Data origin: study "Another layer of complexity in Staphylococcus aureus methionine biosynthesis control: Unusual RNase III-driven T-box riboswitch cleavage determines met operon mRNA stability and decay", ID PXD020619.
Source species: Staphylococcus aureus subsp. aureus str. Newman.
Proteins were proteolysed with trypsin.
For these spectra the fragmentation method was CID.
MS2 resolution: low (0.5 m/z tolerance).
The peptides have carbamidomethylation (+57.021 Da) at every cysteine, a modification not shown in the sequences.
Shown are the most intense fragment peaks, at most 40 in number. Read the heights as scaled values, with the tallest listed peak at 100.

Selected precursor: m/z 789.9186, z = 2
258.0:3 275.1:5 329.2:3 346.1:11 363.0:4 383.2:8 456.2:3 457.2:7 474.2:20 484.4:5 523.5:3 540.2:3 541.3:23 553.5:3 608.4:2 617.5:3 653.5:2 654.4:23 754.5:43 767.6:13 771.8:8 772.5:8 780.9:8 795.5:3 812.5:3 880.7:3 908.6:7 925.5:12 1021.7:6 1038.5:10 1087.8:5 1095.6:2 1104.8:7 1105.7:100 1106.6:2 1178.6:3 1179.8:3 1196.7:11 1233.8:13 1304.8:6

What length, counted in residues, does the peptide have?
It contains 14 residues.

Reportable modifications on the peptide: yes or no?
The answer is yes: a heavy SILAC label on R14.

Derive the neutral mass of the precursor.
The calculation (m/z − 1.00728) × 2 returns 1577.823 Da.

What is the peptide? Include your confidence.
* CNAQPQLIIGTPTR(+10.01) (0.99)

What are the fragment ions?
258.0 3 b2-NH3
275.1 5 b2
329.2 3 b3-NH3
346.1 11 b3
363.0 4 ?
383.2 8 y3
456.2 3 b4-H2O
457.2 7 b4-NH3
474.2 20 b4
484.4 5 y4
523.5 3 ?
540.2 3 ?
541.3 23 y5
553.5 3 ?
608.4 2 ?
617.5 3 y11²⁺
653.5 2 ?
654.4 23 y6
754.5 43 ?
767.6 13 y7
771.8 8 ?
772.5 8 ?
780.9 8 p-H2O²⁺
795.5 3 b7-NH3
812.5 3 b7
880.7 3 y8
908.6 7 b8-NH3
925.5 12 b8
1021.7 6 b9-NH3
1038.5 10 b9
1087.8 5 y10-H2O
1095.6 2 b10
1104.8 7 ?
1105.7 100 y10
1106.6 2 y10 13C
1178.6 3 b11-H2O
1179.8 3 b11-NH3
1196.7 11 b11
1233.8 13 y11
1304.8 6 y12

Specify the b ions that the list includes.
b2, b3, b4, b7, b8, b9, b10 and b11.